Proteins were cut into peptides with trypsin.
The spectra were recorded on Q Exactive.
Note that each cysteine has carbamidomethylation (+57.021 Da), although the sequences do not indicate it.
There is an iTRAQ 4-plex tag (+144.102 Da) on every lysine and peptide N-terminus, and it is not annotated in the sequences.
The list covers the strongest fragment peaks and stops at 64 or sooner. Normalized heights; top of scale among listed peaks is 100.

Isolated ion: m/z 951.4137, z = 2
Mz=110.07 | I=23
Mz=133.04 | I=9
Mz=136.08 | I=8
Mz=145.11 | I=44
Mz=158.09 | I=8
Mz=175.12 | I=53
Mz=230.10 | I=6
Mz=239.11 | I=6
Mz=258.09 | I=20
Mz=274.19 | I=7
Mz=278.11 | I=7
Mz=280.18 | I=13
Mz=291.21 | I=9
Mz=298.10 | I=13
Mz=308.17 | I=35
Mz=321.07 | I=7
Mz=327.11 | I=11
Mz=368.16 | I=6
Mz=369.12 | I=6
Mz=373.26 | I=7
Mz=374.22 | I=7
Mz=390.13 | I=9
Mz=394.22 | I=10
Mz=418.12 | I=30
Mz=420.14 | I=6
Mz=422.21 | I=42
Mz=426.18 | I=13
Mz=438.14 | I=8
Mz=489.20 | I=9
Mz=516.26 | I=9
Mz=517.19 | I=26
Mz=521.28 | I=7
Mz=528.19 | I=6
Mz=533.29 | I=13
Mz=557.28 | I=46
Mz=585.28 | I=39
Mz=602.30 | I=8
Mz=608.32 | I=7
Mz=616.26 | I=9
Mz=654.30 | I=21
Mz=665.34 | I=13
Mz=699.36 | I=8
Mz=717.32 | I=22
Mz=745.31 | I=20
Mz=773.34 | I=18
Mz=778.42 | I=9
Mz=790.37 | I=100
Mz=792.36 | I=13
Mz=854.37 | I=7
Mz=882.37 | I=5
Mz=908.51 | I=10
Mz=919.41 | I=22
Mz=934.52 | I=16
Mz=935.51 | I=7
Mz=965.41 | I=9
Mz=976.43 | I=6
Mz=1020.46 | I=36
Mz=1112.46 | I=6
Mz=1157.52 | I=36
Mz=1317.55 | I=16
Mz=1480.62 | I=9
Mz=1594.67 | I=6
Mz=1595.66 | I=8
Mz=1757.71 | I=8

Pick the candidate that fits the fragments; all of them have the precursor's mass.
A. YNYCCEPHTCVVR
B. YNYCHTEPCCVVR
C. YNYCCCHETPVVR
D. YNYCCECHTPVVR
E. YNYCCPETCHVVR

YNYCHTEPCCVVR, candidate B. b and y ion matches: 12 for A, 17 for B, 11 for C, 11 for D and 11 for E.

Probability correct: 99%
Annotated peaks:
- H immonium, 110.07
- C(cam) immonium, 133.04
- Y immonium, 136.08
- intact tag, 145.11
- y1-NH3, 158.09
- y1, 175.12
- int(PC-CO), 230.10
- int(HT), 239.11
- int(PC), 258.09
- y2, 274.19
- int(NY), 278.11
- a1, 280.18
- int(CH), 298.10
- b1, 308.17
- int(CC), 321.07
- int(HTE), 368.16
- y3, 373.26
- a2, 394.22
- int(PCC), 418.12
- int(CCV), 420.14
- b2, 422.21
- int(NYC), 438.14
- y4-NH3, 516.26
- int(PCCV), 517.19
- int(CHTE), 528.19
- y4, 533.29
- a3, 557.28
- b3, 585.28
- int(PCCVV), 616.26
- a4, 717.32
- b4, 745.31
- y6-NH3, 773.34
- y6, 790.37
- a5, 854.37
- b5, 882.37
- y7, 919.41
- b6-H2O, 965.41
- y8, 1020.46
- b7, 1112.46
- y9, 1157.52
- y10, 1317.55
- y11, 1480.62
- y12, 1594.67
- y12 13C, 1595.66